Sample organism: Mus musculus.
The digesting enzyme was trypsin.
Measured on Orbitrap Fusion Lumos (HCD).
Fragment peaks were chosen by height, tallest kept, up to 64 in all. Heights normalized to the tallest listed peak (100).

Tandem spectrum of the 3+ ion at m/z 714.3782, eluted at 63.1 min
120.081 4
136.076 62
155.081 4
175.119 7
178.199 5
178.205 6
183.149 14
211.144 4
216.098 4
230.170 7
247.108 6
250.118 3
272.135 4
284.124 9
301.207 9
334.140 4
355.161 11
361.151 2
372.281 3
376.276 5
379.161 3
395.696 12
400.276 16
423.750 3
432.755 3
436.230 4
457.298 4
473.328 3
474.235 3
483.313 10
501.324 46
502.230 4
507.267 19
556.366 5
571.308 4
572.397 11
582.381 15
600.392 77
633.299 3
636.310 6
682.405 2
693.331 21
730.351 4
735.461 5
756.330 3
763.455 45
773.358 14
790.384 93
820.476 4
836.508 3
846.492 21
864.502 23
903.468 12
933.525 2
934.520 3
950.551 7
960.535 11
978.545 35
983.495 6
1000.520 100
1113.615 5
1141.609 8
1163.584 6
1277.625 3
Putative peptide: [TMT6plex]-AVTVYTNYPLPGEAFNR [confident, 99%]
PTMs: a TMT 6/10/11-plex tag on the N-terminus
Molecular formula: C96[13C]4H150N23[15N]O28
Share of listed intensity explained: 92%
Cleavages seen: 15 of 16
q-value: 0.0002
Protein: Glycogen debranching enzyme (Agl, F8VPN4)
Protein's organism: Mus musculus
Neutral mass: 2140.113 Da
Order taken from the database: F15-N16
Fragment assignments:
mz,ion
1000.520,y9
790.384,y7
600.392,b4
136.076,imm(Y)
501.324,b3
763.455,b5
978.545,b7
864.502,b6
693.331,y6
846.492,b6-H2O
507.267,y4
400.276,b2
582.381,b4-H2O
773.358,y7-NH3
183.149,PL-CO internal
395.696,y7^2
903.468,y8
572.397,a4
355.161,PGEA internal
960.535,b7-H2O
483.313,b3-H2O
301.207,b1
284.124,PGE internal
1141.609,b8
950.551,a7
230.170,intact tag
175.119,y1
1163.584,y10
983.495,y9-NH3
636.310,y5
735.461,a5
1113.615,a8
216.098,TN internal
502.230,PGEAF internal
272.135,y2-NH3
436.230,y3
155.081,PG internal
211.144,PL internal
120.081,imm(F)
372.281,a2
379.161,YTN internal
1277.625,y11
473.328,a3
836.508,a6
361.151,YTN-H2O internal